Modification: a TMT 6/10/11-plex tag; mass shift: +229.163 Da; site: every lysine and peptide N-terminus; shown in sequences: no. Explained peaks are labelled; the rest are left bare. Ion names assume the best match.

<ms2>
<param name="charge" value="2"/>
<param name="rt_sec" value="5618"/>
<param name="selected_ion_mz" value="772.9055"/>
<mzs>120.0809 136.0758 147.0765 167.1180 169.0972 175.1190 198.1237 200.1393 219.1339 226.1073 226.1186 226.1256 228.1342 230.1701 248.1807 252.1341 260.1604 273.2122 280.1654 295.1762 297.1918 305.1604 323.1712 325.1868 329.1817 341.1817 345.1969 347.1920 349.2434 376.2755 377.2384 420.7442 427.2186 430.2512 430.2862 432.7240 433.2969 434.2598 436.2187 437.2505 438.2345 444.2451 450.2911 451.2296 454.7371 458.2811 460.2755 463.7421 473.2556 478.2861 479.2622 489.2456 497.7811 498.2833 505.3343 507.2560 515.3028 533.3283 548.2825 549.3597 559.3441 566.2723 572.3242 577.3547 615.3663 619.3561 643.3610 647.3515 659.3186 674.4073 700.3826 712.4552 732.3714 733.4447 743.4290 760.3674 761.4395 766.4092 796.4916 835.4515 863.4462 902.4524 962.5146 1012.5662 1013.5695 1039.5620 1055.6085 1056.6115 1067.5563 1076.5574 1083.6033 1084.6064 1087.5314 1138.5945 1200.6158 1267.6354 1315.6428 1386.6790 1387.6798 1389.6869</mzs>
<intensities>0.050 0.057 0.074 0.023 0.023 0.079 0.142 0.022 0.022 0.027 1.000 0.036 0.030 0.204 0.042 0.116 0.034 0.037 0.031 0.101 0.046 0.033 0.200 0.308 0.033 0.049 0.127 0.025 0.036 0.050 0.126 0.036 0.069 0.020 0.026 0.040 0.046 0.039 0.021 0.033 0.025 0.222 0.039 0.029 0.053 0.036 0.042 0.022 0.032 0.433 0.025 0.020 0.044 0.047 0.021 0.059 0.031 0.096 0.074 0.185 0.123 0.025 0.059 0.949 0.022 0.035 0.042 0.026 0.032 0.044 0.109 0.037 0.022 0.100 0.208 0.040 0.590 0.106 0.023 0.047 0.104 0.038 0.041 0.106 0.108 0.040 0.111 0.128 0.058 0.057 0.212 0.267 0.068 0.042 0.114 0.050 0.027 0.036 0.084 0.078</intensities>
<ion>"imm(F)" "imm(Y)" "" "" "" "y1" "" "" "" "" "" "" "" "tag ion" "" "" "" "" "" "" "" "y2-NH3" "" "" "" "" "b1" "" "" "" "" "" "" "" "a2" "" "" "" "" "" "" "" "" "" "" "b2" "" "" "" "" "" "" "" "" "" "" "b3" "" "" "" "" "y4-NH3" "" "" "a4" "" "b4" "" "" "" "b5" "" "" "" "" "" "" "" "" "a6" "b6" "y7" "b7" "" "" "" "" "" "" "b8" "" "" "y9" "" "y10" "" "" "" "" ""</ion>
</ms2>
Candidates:
1. DLGQGYVNFFR, probable
Modifications: only the fixed ones; Chemical formula: C69[13C]4H106N17[15N]O19; Precursor error: -1.4 ppm; Intensity explained: 14%; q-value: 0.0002; Organism: Drosophila melanogaster; Measured neutral mass: 1543.796 Da

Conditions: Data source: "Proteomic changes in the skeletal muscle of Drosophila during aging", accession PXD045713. The analysed material came from Drosophila melanogaster. Conditions of this sample: run type: fraction series; strain: w1118; material: thorax (skeletal muscle), male; mixed conditions: age 1 week and 8 weeks; fraction: 2. The protease used was trypsin. Acquired on Orbitrap Fusion with HCD.